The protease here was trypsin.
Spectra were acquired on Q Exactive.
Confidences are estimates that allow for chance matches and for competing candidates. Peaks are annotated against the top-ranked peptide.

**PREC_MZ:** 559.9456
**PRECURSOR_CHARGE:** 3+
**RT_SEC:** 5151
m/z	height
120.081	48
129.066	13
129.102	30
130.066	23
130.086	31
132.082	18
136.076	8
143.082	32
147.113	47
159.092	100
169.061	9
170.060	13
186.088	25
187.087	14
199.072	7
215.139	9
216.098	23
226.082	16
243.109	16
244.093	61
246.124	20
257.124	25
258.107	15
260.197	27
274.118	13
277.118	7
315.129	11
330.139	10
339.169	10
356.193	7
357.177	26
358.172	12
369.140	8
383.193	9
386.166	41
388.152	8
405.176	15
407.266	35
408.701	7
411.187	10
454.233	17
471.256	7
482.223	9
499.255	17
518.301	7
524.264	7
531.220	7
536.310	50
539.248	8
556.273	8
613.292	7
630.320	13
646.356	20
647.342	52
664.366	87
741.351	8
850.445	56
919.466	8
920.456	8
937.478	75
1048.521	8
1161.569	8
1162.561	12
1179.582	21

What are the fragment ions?
immonium F 120.081
y1-H2O 129.102
y1-NH3 130.086
b2 143.082
y1 147.113
immonium W 159.092
internal AN 186.088
internal QS 216.098
internal NE-H2O 226.082
internal GGQ 243.109
internal NE 244.093
internal SW-CO 246.124
b3 257.124
internal QE 258.107
y2 260.197
internal SW 274.118
internal EF 277.118
internal ANE 315.129
internal GGQS 330.139
internal LGGQ 356.193
internal NEL 357.177
a4 358.172
b4-NH3 369.140
b4 386.166
internal QEF 405.176
y3 407.266
a5 471.256
b5-NH3 482.223
b5 499.255
y4-H2O 518.301
y8-H2O^2 524.264
internal SWQE 531.220
y4 536.310
b6-NH3 539.248
b6 556.273
b7 613.292
y5-H2O 646.356
y5-NH3 647.342
y5 664.366
b8 741.351
y6 850.445
y7-H2O 919.466
y7-NH3 920.456
y7 937.478
y10-H2O 1161.569
y10-NH3 1162.561
y10 1179.582

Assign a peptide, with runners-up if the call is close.
AANELGGQSWQEFLK, probability 0.99

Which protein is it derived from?
Uncharacterized protein (LMG27198_10360, A0A9W6GSD8, Methylocystis echinoides), residues 46 to 60; number of other genes with the same peptide: 2.

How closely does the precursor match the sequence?
Calculation gives m/z 559.9459, hence an error of -0.5 ppm.